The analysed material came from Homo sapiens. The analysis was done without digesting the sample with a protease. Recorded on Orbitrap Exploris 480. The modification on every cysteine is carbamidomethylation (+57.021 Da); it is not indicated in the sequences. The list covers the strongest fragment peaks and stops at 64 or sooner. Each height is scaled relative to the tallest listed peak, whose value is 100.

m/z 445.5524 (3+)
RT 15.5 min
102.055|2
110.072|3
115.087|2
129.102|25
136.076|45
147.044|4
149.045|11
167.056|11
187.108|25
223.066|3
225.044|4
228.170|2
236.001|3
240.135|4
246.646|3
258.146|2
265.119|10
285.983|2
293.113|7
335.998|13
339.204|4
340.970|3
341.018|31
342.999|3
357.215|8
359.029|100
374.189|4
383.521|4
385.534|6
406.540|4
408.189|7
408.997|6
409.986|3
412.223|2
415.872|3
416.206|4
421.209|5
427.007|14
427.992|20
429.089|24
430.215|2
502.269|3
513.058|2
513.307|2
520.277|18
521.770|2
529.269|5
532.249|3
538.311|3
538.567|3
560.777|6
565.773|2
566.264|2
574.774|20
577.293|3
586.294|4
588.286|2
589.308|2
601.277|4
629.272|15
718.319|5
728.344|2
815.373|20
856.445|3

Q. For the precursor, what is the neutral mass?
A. Take the m/z, subtract 1.00728, multiply what remains by 3, and you get 1333.635 Da.

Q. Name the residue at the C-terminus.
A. That is alanine (A).

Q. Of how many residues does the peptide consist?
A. Residue count: 12.

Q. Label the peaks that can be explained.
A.
y2	187.108
y5	532.249
y7	718.319
y8	815.373
y8 2+	408.189
y10 2+	521.770
y11 2+	586.294
b2	293.113
b3	421.209
b4	520.277
b10 2+	574.774
y11-H2O 2+	577.293
b4-H2O	502.269
b10-H2O 2+	565.773
b10-NH3 2+	566.264
a2	265.119
EKV-H2O internal	339.204
EKV internal	357.215
PGEKGC internal	629.272
imm E	102.055
imm Y	136.076

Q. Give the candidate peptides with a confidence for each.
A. YEKVPGEKGCPA
Confidence: 0.99
Alternative assignments: none in contention

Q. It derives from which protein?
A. Transforming growth factor-beta-induced protein ig-h3 (TGFBI, Q15582), residues 88 to 99.